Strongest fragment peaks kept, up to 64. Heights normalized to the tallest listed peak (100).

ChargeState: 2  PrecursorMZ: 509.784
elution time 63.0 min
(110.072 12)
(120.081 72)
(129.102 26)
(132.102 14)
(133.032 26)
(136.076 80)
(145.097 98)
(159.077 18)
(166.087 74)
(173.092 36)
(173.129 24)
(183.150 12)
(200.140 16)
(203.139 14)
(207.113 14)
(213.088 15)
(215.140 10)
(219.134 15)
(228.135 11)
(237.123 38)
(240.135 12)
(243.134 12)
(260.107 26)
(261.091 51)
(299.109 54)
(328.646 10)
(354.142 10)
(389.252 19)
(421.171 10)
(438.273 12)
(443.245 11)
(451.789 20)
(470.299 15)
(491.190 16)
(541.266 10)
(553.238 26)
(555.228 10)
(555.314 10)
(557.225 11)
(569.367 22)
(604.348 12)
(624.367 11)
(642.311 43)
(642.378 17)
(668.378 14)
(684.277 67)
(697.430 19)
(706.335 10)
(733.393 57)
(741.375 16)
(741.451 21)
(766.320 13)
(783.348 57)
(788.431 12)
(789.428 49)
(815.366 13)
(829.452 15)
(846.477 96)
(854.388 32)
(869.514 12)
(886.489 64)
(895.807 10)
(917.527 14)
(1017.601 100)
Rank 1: TAIEKVVQM
Confidence in the match: near certain, 99%
PTMs: none
Matched intensity: 26%
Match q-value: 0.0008
Measured neutral mass: 1017.553 Da
Fragment annotation: 145.10 [a2] | 173.09 [b2] | 260.11 [y2-H2O] | 261.09 [y2-NH3] | 470.30 [int IEKV] | 604.35 [y5] | 624.37 [b6-H2O] | 642.38 [b6] | 733.39 [y6] | 741.45 [b7] | 829.45 [y7-NH3] | 846.48 [y7] | 869.51 [b8]
Apparently also in the isolation window: SEHAQMVAF (2+, m/z 510.24): 166.09 [y1] | 237.12 [y2] | 354.14 [b3] | 553.24 [b5] | 684.28 [b6] | 783.35 [b7] | 854.39 [b8]

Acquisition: The analysed material came from Homo sapiens. The sample: material: primary tumor tissue (rectum); clinical group: rectum adenocarcinoma; extract: HLA class I peptides (W6/32 immunoprecipitation). The peptides were not produced by a protease digestion step. The instrument was Orbitrap Ascend.